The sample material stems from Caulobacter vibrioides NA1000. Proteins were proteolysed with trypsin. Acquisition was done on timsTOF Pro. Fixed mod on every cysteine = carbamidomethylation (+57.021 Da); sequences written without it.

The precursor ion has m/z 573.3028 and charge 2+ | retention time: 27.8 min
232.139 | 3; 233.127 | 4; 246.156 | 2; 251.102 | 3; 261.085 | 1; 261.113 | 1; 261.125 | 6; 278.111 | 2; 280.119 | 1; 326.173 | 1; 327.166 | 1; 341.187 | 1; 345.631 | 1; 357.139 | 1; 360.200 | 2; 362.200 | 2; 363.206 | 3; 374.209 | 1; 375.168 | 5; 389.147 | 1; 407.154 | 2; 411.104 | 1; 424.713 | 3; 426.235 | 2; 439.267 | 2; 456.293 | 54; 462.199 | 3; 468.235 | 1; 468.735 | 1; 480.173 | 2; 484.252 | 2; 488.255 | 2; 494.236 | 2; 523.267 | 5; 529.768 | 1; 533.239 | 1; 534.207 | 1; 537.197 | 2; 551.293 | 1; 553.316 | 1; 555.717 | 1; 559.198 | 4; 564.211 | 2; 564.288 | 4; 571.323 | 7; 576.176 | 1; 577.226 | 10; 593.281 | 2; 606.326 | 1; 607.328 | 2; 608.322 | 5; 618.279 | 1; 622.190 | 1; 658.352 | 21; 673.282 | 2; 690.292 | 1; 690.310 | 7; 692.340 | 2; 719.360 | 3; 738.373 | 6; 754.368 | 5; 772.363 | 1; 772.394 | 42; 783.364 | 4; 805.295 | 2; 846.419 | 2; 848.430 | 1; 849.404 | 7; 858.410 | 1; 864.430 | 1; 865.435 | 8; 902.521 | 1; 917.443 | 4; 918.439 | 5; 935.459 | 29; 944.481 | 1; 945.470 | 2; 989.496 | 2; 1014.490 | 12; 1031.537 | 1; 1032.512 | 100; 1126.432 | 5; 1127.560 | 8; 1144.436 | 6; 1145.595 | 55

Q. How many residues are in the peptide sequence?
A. 10 amino acid residues.

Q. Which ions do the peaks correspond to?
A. 246.156 -> y2, 456.293 -> y4, 571.323 -> y5, 658.352 -> y6, 772.394 -> y7, 935.459 -> y8, 468.235 -> y8++, 1032.512 -> y9, 374.209 -> b3, 488.255 -> b4, 690.310 -> b6, 439.267 -> y4-NH3, 917.443 -> y8-H2O, 918.439 -> y8-NH3, 673.282 -> b6-NH3, 1145.595 -> prec, 233.127 -> internal-PY-CO, 261.125 -> internal-PY, 326.173 -> internal-DPI, 375.168 -> internal-PYN, 462.199 -> internal-PYNS, 480.173 -> internal-YNSD, 577.226 -> internal-PYNSD, 468.735 -> y8++ isotope

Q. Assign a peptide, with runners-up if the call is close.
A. LPYNSDPIAR (confidence 99%)

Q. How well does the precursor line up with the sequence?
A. By calculation the m/z is 573.3011, which means an error of +2.9 ppm.

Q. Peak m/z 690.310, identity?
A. The peak at m/z 690.310 is assigned to b6, which represents the first 6 residues (LPYNSD), charge 1+.

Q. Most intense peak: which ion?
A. m/z 1032.512, ion y9, the last 9 residues (PYNSDPIAR), charge 1+.